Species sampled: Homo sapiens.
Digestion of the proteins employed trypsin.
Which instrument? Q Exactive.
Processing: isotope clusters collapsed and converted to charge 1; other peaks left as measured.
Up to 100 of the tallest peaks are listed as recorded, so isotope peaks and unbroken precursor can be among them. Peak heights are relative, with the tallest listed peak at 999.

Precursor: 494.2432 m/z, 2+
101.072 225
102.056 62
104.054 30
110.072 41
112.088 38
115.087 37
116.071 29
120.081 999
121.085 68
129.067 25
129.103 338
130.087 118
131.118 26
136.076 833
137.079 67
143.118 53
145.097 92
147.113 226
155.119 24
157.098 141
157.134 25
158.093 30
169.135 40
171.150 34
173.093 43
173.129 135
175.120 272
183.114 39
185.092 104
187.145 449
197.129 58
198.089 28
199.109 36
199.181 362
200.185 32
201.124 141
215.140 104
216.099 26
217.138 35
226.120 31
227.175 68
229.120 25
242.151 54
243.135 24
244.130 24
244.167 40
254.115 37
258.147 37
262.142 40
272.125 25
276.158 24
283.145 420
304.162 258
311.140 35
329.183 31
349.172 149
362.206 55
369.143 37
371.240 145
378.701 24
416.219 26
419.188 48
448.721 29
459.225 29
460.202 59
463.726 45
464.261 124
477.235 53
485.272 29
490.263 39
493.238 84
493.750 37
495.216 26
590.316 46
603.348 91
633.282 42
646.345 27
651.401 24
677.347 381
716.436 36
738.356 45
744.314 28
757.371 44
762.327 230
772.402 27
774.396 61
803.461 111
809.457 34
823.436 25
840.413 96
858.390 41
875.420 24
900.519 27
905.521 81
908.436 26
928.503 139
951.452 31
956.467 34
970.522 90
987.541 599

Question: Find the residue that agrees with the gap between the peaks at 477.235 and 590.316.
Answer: Observed difference: 113.081. Matching residue: leucine or isoleucine (L/I). Residue mass: 113.084.

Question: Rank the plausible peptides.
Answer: FYSLQSDK (99%)

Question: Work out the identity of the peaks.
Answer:
m/z 120.081: imm. F
m/z 136.076: imm. Y
m/z 283.145: a2+
m/z 677.347: y6+
m/z 129.103: y1-H2O+
m/z 147.113: y1+
m/z 101.072: imm. Q
m/z 349.172: y3+
m/z 130.087: y1-NH3+
m/z 840.413: y7+
m/z 121.085: imm. F M+1
m/z 137.079: imm. Y M+1
m/z 460.202: y4-NH3+
m/z 477.235: y4+
m/z 590.316: y5+
m/z 262.142: y2+
m/z 311.140: b2+
m/z 329.183: internal SLQ
m/z 459.225: y4-H2O+
m/z 244.130: y2-H2O+

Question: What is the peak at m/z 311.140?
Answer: What appears at m/z 311.140 is b2+, namely the first 2 residues (FY), charge 1+.

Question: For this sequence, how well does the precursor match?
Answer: Calculated m/z 494.2427 implies an error of +0.9 ppm.

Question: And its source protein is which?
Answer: WD repeat-containing protein 75 (WDR75, Q8IWA0), residues 360 to 367.

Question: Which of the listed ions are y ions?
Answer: y1, y2, y3, y4, y5, y6 and y7.